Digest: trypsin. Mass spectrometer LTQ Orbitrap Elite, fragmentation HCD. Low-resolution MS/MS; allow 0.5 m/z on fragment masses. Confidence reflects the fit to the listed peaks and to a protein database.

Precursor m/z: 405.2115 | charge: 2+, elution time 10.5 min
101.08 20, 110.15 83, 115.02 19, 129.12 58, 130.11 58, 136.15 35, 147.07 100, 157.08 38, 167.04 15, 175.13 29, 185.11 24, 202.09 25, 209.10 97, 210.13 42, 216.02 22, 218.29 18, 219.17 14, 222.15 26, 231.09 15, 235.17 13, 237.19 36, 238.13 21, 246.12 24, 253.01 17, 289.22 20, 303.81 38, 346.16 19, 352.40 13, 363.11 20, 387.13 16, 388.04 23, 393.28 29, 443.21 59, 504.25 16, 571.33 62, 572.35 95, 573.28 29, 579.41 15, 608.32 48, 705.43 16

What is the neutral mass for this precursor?
808.408 Da, the result of (m/z minus 1.00728) times 2.

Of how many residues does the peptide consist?
Number of residues: 7.

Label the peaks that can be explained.
  147.07 y1 +K
  246.12 y2 +V
  393.28 y3 +F
  608.32 y5 +SQ
  202.09 b2 +SN
  289.22 b3 +S
  129.12 y1-H2O
  504.25 y4-NH3
  185.11 b2-NH3

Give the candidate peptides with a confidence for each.
SNSQFVK 0.98

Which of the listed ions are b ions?
b2 and b3.

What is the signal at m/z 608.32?
m/z 608.32 is assigned as y5, that is, the last 5 residues (SQFVK), charge 1+.

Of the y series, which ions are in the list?
y1, y2, y3 and y5.